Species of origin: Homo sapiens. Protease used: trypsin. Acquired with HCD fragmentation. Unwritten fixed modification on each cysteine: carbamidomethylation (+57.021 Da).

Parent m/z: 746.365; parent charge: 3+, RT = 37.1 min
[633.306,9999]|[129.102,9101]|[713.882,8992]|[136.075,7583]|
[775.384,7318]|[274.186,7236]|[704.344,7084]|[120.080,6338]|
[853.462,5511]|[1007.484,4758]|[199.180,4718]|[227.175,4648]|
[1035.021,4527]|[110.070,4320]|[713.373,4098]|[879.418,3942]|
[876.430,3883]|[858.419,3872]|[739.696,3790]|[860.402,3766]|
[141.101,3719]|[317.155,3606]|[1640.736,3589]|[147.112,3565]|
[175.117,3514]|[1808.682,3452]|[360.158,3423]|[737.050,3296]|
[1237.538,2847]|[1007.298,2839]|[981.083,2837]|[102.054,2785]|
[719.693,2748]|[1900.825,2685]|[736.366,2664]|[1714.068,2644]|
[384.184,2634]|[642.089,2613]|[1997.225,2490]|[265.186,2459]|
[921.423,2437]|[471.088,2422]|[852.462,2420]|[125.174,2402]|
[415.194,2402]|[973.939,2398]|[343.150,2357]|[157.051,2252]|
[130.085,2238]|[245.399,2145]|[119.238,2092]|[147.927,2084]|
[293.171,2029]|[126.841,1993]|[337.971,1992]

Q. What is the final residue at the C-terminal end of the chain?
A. Arginine, R.

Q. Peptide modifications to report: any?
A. Yes - oxidation on M17.

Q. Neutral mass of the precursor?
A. 2236.073 Da; that is (m/z − 1.00728) times 3.

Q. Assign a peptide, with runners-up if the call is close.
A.
* APTNIVYKIDDMTAAPM[Oxidation]DVR, almost certain, 99%

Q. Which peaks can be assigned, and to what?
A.
m/z 136.08: Imm-Y
m/z 141.10: a2
m/z 175.12: y1
m/z 274.19: y2
m/z 317.16: y5++
m/z 384.18: b4
m/z 633.31: y5
m/z 704.34: y6
m/z 775.38: y7
m/z 858.42: y8-H2O
m/z 876.43: y8
m/z 973.94: b18-NH3++
m/z 1007.48: y9
m/z 1035.02: y18++
m/z 1237.54: y11